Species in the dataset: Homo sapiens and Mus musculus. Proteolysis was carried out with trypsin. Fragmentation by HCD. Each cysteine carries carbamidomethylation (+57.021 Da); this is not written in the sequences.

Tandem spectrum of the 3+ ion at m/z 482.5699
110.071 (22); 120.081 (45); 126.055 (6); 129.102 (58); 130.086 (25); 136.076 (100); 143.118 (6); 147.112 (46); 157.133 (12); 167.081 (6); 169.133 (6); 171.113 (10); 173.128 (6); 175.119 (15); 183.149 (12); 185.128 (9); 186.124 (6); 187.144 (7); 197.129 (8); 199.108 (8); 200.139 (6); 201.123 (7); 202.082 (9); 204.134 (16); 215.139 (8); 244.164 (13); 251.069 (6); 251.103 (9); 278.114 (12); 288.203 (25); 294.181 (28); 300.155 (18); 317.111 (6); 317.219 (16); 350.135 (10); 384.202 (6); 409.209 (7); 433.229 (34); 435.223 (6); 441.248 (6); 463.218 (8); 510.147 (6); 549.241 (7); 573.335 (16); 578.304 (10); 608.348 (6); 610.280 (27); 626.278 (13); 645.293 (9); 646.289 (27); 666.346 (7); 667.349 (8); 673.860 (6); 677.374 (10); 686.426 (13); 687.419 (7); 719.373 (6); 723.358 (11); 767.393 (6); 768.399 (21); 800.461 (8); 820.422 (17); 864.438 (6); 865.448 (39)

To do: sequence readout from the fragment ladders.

Precursor m/z 482.5699, charge 3+, neutral mass 1444.688 Da.

The y ladder begins at 19.018 (water plus a proton) and is read from the C-terminus:
y1 147.112: +128.094 = K
y2 294.181: +147.069 = F
y3 409.209: +115.028 = D
y5 610.280: +201.071 = maybe N + S; order not shown
y6 723.358: +113.078 = L/I
y7 820.422: +97.064 = P
Interval from the last y ion to the full peptide (MH+): 625.27 = an open gap

Starting from a proton (1.007), the b series reads from the N-terminus:
b2 185.128: +184.121 = maybe A + L/I; order not shown
b3 300.155: +115.027 = D
b4 463.218: +163.063 = Y
b5 626.278: +163.060 = Y

Together the steps give <gap 184.121>DYYPL<gap 201.071>DFK, with each open stretch written as its mass. L is written for L/I.

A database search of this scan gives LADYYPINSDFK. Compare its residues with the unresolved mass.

- LA: calculated 184.121, observed 184.121
- NS: calculated 201.075, observed 201.071
Its calculated mass is 1444.687 Da, and the precursor gives 1444.688.

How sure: confident, 99%
Labelled peaks: 147.11: y1+ +K, 294.18: y2+ +F, 409.21: y3+ +D, 610.28: y5+ +NS, 723.36: y6+ +I, 820.42: y7+ +P, 185.13: b2+ +LA, 300.16: b3+ +D, 463.22: b4+ +Y, 626.28: b5+ +Y, 129.10: y1-H2O+, 130.09: y1-NH3+, 157.13: a2+, 435.22: a4+, 317.11: int(NSD), 350.14: int(ADY), 120.08: imm(F), 136.08: imm(Y)